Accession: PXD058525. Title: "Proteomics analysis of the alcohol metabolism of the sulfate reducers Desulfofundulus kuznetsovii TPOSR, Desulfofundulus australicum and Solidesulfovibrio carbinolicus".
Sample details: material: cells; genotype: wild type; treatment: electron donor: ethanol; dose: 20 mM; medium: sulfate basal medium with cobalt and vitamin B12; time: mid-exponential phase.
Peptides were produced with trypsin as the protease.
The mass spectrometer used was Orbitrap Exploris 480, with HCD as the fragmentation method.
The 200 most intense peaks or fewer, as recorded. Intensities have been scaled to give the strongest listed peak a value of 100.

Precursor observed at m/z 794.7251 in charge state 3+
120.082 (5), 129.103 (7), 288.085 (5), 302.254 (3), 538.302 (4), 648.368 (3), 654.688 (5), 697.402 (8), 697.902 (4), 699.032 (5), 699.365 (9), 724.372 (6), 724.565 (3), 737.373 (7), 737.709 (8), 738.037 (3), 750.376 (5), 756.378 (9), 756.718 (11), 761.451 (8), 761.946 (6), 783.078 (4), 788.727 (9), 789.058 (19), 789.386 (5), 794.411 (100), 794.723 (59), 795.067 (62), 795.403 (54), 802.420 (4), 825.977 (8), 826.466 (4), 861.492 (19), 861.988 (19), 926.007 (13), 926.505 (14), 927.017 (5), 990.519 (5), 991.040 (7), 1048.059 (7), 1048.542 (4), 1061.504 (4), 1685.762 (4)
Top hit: DGDDEEAEKVRLTSLADYVTR - 90%
Modifications: none
Elemental formula: C99H160N28O40
Calculated mass: 2381.1347 Da
Precursor error: +7.9 ppm
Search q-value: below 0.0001
Source protein: Chaperone protein HtpG (htpG, A0A4P6HHB8)
Measured neutral mass: 2381.153 Da
Order taken from the database: D1-G2, V10-L15, A16-D17, Y18-R21
What each peak is:
b3	288.085
y4	538.302
y12^2	697.402
y12^2 isotope	697.902
y18^3	699.032
y18^3 isotope	699.365
y6	724.372
y19^3	737.373
y19^3 isotope	737.709
y19^3 2nd isotope	738.037
y13^2	761.451
y13^2 isotope	761.946
precursor-18^3	788.727
precursor-17^3	789.058
precursor-17^3 isotope	789.386
precursor^3	794.723
y14^2	825.977
y15^2	861.492
y15^2 isotope	861.988
y16^2	926.007
y16^2 isotope	926.505
y17^2	990.519
y18^2	1048.059